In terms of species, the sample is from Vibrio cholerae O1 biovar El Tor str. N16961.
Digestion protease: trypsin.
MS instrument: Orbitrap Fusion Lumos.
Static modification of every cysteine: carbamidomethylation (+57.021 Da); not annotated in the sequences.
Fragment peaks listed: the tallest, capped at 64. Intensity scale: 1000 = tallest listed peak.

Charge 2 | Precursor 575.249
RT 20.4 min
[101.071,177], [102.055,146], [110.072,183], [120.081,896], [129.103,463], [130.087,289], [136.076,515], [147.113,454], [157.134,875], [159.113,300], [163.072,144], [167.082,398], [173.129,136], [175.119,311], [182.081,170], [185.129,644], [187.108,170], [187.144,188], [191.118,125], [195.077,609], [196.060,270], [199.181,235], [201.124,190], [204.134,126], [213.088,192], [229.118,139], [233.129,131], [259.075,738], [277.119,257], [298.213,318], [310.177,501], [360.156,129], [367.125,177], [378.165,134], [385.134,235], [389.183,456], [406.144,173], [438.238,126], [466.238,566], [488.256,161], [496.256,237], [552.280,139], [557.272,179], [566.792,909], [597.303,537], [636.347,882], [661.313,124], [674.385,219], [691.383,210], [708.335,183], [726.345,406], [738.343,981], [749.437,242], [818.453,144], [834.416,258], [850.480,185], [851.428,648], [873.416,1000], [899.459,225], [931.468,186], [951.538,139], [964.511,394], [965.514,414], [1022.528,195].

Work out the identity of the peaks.
* 873.416 = y6
* 120.081 = immonium F
* 259.075 = b2-H2O
* 597.303 = y4
* 136.076 = immonium Y
* 310.177 = y2
* 129.103 = y1-H2O
* 147.113 = y1
* 726.345 = y5
* 130.087 = y1-NH3
* 496.256 = y3
* 213.088 = b2-CH4SO
* 708.335 = y5-H2O
* 406.144 = b3-H2O
* 102.055 = a1
* 378.165 = int. FET
* 360.156 = b3-CH4SO

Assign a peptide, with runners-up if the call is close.
EM[Oxidation]FETWYK
Posterior probability: 99%

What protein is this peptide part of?
L-threonine 3-dehydrogenase (tdh, Q9KL62), residues 292 to 299.

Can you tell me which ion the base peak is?
Peak m/z 873.416 -> y6: the last 6 residues (FETWYK), charge 1+.

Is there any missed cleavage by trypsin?
Missed sites: 0.

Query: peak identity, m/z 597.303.
Assignment for m/z 597.303: y4, i.e. the last 4 residues (TWYK), charge 1+.